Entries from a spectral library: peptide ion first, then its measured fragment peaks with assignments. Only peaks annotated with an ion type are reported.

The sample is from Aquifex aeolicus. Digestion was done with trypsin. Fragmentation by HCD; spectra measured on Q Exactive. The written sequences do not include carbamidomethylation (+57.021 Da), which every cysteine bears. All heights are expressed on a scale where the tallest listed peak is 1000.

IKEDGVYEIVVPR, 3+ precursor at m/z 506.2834
(175.119,232) y(1)
(255.145,181) y(2)-NH3
(272.171,408) y(2)
(371.239,429) y(3)
(470.307,1000) y(4)
(583.392,558) y(5)
(642.347,292) b(6)
(712.435,234) y(6)
(1047.535,73) b(9)
Confidence: 99%

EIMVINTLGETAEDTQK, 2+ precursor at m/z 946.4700
(185.164,39) int VI-CO
(203.121,111) int MV-CO
(213.161,43) int VI
(215.139,365) a(2)
(216.098,40) int NT
(225.123,77) b(2)-H2O
(228.135,33) int IN
(231.116,149) int MV
(243.134,709) b(2)
(245.133,33) int IM
(258.144,42) y(2)-NH3
(275.171,38) y(2)
(311.171,54) int INT-H2O
(329.183,36) int INT
(344.200,53) int IMV
(356.163,318) b(3)-H2O
(374.174,736) b(3)
(376.218,117) y(3)
(445.249,126) a(4)
(455.231,191) b(4)-H2O
(473.242,519) b(4)
(491.248,170) y(4)
(568.320,31) b(5)-H2O
(586.329,131) b(5)
(602.280,31) y(5)-H2O
(620.289,139) y(5)
(645.293,35) y(12)-NH3^2
(691.328,153) y(6)
(701.348,38) y(13)-H2O^2
(783.408,100) b(7)-H2O
(792.374,260) y(7)
(801.411,55) b(7)
(903.411,32) y(8)-H2O
(921.420,120) y(8)
(960.432,77) y(9)-H2O
(961.418,36) y(9)-NH3
(978.436,1000) y(9)
(1091.522,480) y(10)
(1174.548,34) y(11)-H2O
(1192.569,342) y(11)
(1288.600,138) y(12)-H2O
(1289.586,205) y(12)-NH3
(1306.613,819) y(12)
(1402.672,172) y(13)-NH3
(1419.695,686) y(13)
(1501.735,45) y(14)-NH3
(1649.803,73) y(15)
Confidence: 99%